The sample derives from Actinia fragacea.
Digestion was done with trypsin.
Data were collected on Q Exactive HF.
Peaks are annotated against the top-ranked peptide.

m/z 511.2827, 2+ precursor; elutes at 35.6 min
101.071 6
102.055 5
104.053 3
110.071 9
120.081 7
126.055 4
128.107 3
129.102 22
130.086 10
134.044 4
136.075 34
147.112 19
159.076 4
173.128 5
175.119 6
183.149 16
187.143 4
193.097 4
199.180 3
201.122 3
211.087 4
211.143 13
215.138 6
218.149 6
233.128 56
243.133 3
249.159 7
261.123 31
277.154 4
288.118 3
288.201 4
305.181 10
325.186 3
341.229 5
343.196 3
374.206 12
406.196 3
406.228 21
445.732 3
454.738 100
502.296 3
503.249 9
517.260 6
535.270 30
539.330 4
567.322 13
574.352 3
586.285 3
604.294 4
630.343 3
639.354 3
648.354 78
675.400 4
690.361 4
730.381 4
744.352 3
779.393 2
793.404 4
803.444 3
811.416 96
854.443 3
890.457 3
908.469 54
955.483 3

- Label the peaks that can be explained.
  y1 +K: 147.112
y2 +A: 218.149
y3 +S: 305.181
y4 +T: 406.228
y5 +E: 535.270
y6 +L: 648.354
y7 +Y: 811.416
y8 +P: 908.469
y8++: 454.738
b2 +IP: 211.143
b3 +Y: 374.206
y1-H2O: 129.102
y1-NH3: 130.086
y2-NH3: 201.122
y5-H2O: 517.260
y6-H2O: 630.343
y7-H2O: 793.404
y8-H2O: 890.457
y8-H2O++: 445.732
a2: 183.149
int SA: 159.076
int LE-CO: 215.138
int PY-CO: 233.128
int LE: 243.133
int YL-CO: 249.159
int PY: 261.123
int YL: 277.154
int YLE: 406.196
int PYLE: 503.249
int PYLET: 604.294
imm. E: 102.055
imm. Y: 136.075

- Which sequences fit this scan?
  IPYLETSAK (almost certain, 99%)